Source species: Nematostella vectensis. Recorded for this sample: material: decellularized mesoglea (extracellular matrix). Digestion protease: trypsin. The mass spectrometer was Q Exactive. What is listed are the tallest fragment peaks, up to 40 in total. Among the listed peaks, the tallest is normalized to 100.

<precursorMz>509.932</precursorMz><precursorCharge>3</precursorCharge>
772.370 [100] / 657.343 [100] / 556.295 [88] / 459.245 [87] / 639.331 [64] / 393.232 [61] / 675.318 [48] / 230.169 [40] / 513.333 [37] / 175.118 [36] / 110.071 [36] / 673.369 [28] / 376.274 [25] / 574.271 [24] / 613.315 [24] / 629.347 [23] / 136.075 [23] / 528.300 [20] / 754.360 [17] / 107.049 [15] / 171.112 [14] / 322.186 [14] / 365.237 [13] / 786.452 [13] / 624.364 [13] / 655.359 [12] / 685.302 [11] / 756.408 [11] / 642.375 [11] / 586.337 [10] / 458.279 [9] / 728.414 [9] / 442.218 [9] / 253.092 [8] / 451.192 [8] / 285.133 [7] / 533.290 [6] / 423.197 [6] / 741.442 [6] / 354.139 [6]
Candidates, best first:
  [TMT6plex]-YYTVPTDHFR 99%
Share of listed intensity explained: 78%
Backbone bonds with an ion: 9 of 9
Protein: phosphoenolpyruvate mutase (NEMVEDRAFT_v1g189422, A7SG07)
Protein's organism: Nematostella vectensis
Observed mass: 1526.774 Da
Annotation:
y1 175.118
y2 322.186
y3 459.245
y4 574.271
y5 675.318
y6 772.370
b1 393.232
b2 556.295
b3 657.343
b4 756.408
y3-NH3 442.218
y6-H2O 754.360
b3-H2O 639.331
a1 365.237
a2 528.300
a3 629.347
a4 728.414
int DH 253.092
int HF 285.133
int TDH 354.139
int PTDH 451.192
H immonium 110.071
Y immonium 136.075
cleaved tag 230.169